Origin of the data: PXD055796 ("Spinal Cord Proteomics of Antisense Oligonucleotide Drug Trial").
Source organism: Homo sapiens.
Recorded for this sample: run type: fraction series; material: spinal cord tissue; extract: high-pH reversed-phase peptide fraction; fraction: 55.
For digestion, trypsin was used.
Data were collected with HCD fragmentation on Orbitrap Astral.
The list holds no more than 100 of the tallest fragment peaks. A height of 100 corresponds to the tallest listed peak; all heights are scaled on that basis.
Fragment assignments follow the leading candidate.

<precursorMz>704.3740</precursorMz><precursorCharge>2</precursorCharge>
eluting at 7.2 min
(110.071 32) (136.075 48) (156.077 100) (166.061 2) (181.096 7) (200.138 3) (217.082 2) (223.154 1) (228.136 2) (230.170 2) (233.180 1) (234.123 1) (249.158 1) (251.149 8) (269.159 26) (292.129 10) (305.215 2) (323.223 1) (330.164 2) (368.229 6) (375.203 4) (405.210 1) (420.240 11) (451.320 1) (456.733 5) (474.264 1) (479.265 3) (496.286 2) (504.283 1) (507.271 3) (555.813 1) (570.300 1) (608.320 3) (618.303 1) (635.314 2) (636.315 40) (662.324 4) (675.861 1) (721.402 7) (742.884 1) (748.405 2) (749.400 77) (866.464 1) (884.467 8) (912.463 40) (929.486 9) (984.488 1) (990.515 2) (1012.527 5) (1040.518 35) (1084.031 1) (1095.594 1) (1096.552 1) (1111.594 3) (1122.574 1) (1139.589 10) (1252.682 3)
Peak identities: immonium H at 110.071, immonium Y at 136.075, y1 at 156.077, QV-CO internal at 200.138, SE internal at 217.082, QV internal at 228.136, y2-H2O at 251.149, y2 at 269.159, YQ internal at 292.129, intact tag at 305.215, SEL internal at 330.164, y3 at 368.229, LYQ internal at 405.210, b1 at 420.240, y4-NH3 at 479.265, y4 at 496.286, LYQV internal at 504.283, b2 at 507.271, a3 at 608.320, b3-H2O at 618.303, b3 at 636.315, a4 at 721.402, b4 at 749.400, a5 at 884.467, b5 at 912.463, a6 at 1012.527, b6 at 1040.518, a7 at 1111.594, b7-NH3 at 1122.574, b7 at 1139.589, b8 at 1252.682
Top candidate: [+304.2071]-DSELYQVLH
Confidence in the match: 99%
Modified residues: a TMTpro tag on the N-terminus; Calculated monoisotopic mass: 1406.7366 Da; Precursor mass error: -2.3 ppm; Explained intensity: 90%; Organism: Homo sapiens; Measured neutral mass: 1406.733 Da; Peptide ends: one end was not made by the enzyme; Order not fixed by the main ion series: none